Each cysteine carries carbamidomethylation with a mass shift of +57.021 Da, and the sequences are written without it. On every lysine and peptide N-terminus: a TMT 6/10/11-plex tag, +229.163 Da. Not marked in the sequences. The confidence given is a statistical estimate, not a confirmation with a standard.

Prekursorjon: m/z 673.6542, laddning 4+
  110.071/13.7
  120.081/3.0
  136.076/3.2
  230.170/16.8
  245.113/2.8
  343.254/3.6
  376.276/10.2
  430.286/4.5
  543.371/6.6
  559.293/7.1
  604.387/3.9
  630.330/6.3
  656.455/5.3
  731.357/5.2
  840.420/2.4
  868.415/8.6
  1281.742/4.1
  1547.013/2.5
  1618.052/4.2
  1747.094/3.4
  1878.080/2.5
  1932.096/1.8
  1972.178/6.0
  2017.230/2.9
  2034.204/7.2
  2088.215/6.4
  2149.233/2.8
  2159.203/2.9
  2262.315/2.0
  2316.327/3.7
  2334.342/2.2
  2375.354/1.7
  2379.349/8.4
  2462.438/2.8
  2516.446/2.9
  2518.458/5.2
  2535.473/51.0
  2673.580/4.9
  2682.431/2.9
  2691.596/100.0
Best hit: SLLDASEEAIKKDLDK (98%)
Chemical formula: C108[13C]16H211N23[15N]4O37
Protein: Vinculin (VCL, P18206)
Species: Homo sapiens
Residues whose order the peaks leave open: S1-L2, A5-E7, I10-D13, L14-D15
Identified fragments: 2691.596 (parent); 230.170 (tag ion); 376.276 (y1); 2034.204 (y12); 543.371 (b3); 2088.215 (b13); 430.286 (b2); 1618.052 (y8); 604.387 (y3); 2316.327 (b15); 1747.094 (y9); 2149.233 (y13); 1547.013 (y7); 2262.315 (y14)

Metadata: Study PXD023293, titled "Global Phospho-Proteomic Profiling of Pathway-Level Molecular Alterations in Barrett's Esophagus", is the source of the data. Sample from Homo sapiens. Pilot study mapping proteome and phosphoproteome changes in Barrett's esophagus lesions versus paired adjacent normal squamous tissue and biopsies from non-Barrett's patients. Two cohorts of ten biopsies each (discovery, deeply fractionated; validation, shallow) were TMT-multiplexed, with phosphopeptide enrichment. Sample conditions: material: esophageal biopsy; multiplexed: Barrett's esophagus, paired adjacent normal and non-Barrett's control biopsies. The digesting enzyme was trypsin. Measurements were performed with Q Exactive HF-X as the instrument. Fragment m/z values are singly charged equivalents where a charge could be assigned, and as recorded otherwise.